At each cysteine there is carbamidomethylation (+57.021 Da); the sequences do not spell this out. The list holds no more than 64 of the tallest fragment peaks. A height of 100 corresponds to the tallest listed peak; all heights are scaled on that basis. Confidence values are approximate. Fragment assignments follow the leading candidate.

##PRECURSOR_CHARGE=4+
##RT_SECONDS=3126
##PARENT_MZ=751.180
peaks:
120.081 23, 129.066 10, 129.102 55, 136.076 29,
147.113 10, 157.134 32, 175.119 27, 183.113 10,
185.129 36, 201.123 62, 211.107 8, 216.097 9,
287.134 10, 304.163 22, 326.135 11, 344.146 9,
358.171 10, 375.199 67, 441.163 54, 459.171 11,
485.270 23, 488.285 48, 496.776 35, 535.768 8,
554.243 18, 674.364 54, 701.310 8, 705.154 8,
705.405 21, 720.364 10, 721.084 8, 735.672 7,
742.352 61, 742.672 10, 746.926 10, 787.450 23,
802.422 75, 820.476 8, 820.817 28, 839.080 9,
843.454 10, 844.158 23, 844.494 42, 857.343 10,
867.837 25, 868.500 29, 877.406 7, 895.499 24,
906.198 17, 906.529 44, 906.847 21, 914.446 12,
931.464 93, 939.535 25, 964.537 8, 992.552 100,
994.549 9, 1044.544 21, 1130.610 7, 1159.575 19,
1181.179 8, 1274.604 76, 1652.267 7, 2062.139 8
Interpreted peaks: 147.113 is y1, 485.270 is y5, 895.499 is y10, 992.552 is y11, 496.776 is y11++, 787.450 is y23+++, 820.476 is y24+++, 844.158 is y25+++, 867.837 is y26+++, 939.535 is y28+++, 185.129 is b2, 129.102 is y1-H2O, 157.134 is a2, 287.134 is int. ATN, 358.171 is int. ATNA, 820.817 is y24+++ M+1, 844.494 is y25+++ M+1
Best hit: LATNAAVTVLRVDQIIMAKPAGGPKPPSGK as its M+1 isotope (30%); alternatively LATNAAVTVLRVDQ[+0.9840]IIMAKPAGGPKPPSGK (30%); alternatively LATN[+0.9840]AAVTVLRVDQIIMAKPAGGPKPPSGK (25%)
Protein match: T-complex protein 1 subunit theta (CCT8, P50990) | Location: 510-539 | Protein's organism: Homo sapiens | Neutral mass: 3000.691 Da (M+1 peak)

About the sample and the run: Source organism: Homo sapiens. Digestion protease: trypsin. The fragmentation method was HCD.